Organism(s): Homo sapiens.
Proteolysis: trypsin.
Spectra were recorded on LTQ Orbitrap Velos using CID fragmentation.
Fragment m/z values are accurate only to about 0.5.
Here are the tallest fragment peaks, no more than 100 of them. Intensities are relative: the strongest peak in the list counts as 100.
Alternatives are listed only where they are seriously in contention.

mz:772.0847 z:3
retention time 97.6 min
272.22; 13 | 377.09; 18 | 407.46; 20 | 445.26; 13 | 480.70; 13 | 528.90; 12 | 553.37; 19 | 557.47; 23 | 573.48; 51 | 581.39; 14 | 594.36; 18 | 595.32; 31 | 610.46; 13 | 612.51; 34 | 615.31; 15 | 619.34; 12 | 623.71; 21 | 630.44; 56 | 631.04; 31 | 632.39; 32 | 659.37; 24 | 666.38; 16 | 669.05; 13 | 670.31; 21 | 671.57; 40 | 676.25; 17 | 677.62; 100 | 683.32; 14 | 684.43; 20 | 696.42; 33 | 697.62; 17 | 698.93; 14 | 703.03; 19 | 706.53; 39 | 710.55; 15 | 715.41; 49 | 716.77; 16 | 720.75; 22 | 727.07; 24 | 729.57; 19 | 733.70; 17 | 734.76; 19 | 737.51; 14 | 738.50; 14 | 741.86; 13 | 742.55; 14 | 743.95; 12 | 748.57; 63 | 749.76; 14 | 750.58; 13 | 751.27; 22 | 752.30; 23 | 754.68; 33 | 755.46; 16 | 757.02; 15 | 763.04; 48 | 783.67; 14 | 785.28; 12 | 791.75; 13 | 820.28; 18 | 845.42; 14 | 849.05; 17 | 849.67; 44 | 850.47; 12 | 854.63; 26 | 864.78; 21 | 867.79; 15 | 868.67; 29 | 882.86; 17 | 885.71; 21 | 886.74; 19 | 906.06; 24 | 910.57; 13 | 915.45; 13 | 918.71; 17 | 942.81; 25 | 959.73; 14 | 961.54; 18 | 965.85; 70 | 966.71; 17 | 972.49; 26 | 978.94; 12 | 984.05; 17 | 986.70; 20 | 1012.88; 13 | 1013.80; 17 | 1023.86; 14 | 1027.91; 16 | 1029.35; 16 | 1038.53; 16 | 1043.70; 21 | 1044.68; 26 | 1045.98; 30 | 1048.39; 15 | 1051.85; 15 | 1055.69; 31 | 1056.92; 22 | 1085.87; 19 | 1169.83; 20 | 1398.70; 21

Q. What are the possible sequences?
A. SAIITNDGIGINPAQTAGNVFLK
Chance of being right: 99%

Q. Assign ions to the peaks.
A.
* 272.22 = b3
* 407.46 = y3
* 573.48 = y11 2+
* 630.44 = y12 2+
* 677.62 = y6
* 715.41 = b7 or y14 2+
* 733.70 = b15 2+
* 748.57 = y7
* 749.76 = y7 13C
* 849.67 = y8
* 850.47 = y8 13C
* 885.71 = b9
* 915.45 = y18 2+
* 942.81 = b10
* 965.85 = y19 2+
* 1055.69 = b11
* 1169.83 = b12

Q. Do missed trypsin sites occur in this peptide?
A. There are none.

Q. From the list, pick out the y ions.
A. y3, y6, y7, y8, y11, y12, y18 and y19.

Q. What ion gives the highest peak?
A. The ion y6 gives the peak at m/z 677.62; it corresponds to the last 6 residues (GNVFLK), charge 1+.

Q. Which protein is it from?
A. Ubiquitin-fold modifier 1 (UFM1, P61960), residues 47 to 69.